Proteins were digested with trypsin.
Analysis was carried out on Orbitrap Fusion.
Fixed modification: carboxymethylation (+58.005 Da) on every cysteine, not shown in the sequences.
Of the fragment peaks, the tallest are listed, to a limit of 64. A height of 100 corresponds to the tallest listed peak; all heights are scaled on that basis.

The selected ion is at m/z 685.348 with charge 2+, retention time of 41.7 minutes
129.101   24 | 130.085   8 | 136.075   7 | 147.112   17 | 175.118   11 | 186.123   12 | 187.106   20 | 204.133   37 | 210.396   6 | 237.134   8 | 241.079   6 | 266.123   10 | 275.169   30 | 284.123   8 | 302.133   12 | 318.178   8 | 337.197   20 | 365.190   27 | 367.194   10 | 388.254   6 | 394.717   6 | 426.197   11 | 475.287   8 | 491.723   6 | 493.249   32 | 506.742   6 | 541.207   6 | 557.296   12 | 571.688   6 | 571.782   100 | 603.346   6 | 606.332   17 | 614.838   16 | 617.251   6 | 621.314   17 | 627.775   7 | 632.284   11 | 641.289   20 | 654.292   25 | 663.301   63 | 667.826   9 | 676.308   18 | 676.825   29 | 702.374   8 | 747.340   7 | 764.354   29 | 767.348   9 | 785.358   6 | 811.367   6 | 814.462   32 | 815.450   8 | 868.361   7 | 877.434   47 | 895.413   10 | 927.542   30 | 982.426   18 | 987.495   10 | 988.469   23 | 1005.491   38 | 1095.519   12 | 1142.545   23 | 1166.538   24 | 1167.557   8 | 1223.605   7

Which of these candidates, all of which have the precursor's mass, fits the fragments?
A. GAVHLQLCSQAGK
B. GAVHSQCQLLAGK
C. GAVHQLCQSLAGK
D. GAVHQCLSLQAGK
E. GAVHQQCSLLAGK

Answer: C (GAVHQLCQSLAGK).

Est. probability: 0.99
Fragment ions: 129.101 [y1-H2O+]; 130.085 [y1-NH3+]; 147.112 [y1+]; 186.123 [y2-H2O+]; 187.106 [y2-NH3+]; 204.133 [y2+]; 237.134 [int(VH)]; 266.123 [int(HQ)]; 275.169 [y3+]; 337.197 [a4+]; 365.190 [b4+]; 388.254 [y4+]; 475.287 [y5+]; 491.723 [b9++]; 493.249 [b5+]; 571.782 [y10++]; 603.346 [y6+]; 606.332 [b6+]; 621.314 [y11++]; 676.825 [p-NH3++]; 747.340 [y7-NH3+]; 764.354 [y7+]; 767.348 [b7+]; 877.434 [y8+]; 895.413 [b8+]; 982.426 [b9+]; 987.495 [y9-H2O+]; 988.469 [y9-NH3+]; 1005.491 [y9+]; 1095.519 [b10+]; 1142.545 [y10+]; 1166.538 [b11+]; 1223.605 [y11-H2O+]